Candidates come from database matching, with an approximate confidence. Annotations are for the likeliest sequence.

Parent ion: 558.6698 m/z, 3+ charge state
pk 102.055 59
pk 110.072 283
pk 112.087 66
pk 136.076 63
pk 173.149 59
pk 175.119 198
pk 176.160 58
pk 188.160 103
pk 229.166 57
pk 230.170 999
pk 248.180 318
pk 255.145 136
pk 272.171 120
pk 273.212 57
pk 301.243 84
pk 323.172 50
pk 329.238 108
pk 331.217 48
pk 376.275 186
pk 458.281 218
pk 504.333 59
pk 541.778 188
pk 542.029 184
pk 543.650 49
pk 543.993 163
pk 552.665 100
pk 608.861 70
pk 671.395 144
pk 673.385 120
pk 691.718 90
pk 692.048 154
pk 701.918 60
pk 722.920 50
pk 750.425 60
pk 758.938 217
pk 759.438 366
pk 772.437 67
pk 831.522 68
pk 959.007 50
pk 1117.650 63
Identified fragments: {"102.055": "imm E", "112.087": "imm R-NH3", "175.119": "y1", "230.170": "intact tag", "255.145": "y2-NH3", "272.171": "y2", "301.243": "a1", "329.238": "b1", "458.281": "b2", "552.665": "precursor-H2O+++", "608.861": "y9++", "671.395": "b4", "673.385": "y10++", "701.918": "b9++", "772.437": "b5", "831.522": "y5", "1117.650": "y8"}
Peptide call: (tmt)-VEVNTATTK(tmt)PR [firm]
Monoisotopic mass: 1672.9878 Da
Mass error: -0.1 ppm
Cleavages seen: 8 of 10
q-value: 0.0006
Protein: Ig-like domain-containing protein (A0A3Q1M3L6)
Location: 188-198
Protein's organism: Bos taurus
Neutral mass: 1672.988 Da

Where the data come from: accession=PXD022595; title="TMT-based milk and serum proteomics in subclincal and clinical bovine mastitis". The analysed material came from Bos taurus. The sample: material: serum. For digestion, trypsin was used. The spectra were recorded on Q Exactive.